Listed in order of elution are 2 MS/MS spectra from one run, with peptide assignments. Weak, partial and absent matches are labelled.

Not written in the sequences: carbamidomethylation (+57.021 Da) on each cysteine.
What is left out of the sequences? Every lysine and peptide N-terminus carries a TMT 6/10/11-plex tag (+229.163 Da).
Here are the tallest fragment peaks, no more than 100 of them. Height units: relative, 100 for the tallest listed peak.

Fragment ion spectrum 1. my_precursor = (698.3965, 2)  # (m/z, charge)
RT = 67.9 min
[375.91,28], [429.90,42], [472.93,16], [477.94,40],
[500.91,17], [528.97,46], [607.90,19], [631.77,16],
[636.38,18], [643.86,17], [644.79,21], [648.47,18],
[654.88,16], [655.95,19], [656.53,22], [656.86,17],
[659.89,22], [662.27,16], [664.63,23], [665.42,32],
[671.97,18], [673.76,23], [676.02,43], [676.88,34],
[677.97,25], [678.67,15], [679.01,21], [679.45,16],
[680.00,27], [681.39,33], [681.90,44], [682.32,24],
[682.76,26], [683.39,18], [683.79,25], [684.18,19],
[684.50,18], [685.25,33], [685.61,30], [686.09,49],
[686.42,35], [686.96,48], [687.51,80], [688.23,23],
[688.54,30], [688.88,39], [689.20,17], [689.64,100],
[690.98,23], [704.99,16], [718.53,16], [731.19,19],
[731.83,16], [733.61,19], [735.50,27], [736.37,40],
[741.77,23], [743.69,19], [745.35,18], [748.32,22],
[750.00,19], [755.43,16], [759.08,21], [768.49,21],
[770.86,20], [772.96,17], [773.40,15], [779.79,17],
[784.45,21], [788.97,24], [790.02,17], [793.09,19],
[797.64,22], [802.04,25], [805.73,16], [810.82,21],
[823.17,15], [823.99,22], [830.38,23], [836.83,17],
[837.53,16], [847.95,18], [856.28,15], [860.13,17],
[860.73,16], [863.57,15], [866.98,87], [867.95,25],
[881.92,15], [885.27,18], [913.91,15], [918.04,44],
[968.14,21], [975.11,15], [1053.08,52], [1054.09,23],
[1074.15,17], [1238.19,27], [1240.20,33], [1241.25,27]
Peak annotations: 866.98 [y7]; 1053.08 [y9]; 528.97 [b3]; 918.04 [b6]; 429.90 [b2]; 477.94 [y4]; 867.95 [y7 13C]; 1054.09 [y9 13C]; 1074.15 [b8]; 500.91 [a3]; 975.11 [b7]
Top candidate: ISVPYEGVFR
Certainty: 0.40

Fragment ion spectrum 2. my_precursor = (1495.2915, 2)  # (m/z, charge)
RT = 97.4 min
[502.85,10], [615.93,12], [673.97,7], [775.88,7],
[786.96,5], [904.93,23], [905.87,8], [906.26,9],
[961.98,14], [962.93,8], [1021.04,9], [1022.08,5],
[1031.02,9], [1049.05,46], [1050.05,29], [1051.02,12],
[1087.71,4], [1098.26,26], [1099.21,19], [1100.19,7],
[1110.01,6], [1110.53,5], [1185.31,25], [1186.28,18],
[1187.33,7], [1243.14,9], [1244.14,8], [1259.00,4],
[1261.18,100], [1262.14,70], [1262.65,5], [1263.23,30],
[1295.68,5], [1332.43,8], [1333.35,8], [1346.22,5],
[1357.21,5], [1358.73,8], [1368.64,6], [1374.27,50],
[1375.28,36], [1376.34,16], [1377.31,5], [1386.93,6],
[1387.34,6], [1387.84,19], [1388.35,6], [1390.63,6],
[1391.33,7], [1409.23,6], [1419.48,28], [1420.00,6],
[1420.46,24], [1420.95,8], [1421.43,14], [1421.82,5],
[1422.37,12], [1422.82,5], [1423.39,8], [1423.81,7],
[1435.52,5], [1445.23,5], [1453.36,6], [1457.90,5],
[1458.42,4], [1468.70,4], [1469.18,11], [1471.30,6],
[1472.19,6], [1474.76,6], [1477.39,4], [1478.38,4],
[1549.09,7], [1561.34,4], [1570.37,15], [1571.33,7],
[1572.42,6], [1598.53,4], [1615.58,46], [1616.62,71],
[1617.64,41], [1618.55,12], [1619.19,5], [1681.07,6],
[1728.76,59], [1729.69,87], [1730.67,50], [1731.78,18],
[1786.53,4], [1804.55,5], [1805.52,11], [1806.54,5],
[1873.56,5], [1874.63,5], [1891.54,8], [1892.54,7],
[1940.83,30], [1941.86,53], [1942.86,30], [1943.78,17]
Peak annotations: 1261.18 [b10]; 1262.14 [b10 13C]; 1728.76 [y16]; 1374.27 [b11]; 1049.05 [b8]; 1615.58 [y15]; 1375.28 [b11 13C]; 1940.83 [y18]; 1050.05 [b8 13C]; 1419.48 [y13]; 1098.26 [y10]; 1185.31 [y11]; 904.93 [b6]; 1099.21 [y10 13C]; 1186.28 [y11 13C]; 1570.37 [b13]; 961.98 [b7]; 615.93 [b4]; 502.85 [b3]; 1031.02 [b8-H2O]; 1243.14 [b10-H2O]; 1021.04 [a8]; 1244.14 [b10-H2O 13C]; 962.93 [b7 13C]; 1891.54 [b16]; 1332.43 [y12]; 1333.35 [y12 13C]; 905.87 [b6 13C]; 1571.33 [b13 13C]; 775.88 [b5]; 1892.54 [b16 13C]; 673.97 [y6]; 1472.19 [b12 13C]; 1453.36 [b12-H2O]; 1471.30 [b12]; 1804.55 [b15]; 1873.56 [b16-H2O]; 1874.63 [b16-H2O 13C]; 1346.22 [a11]; 1598.53 [y15-NH3]; 1786.53 [b15-H2O]
Top candidate: DSALCEGSPDLPVSFSPTLLSLSLVR
Certainty: 0.90

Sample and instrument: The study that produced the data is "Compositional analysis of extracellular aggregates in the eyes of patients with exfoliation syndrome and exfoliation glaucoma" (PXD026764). organism=Homo sapiens. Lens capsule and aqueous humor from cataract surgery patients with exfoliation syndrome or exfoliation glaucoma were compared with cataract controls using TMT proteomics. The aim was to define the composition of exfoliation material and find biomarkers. Sample details: material: lens capsule; fraction: 29% acetonitrile elution step. Digestion: trypsin. The instrument was Orbitrap Fusion, and the fragmentation method was CID. Expect fragment mass errors of up to 0.5 m/z.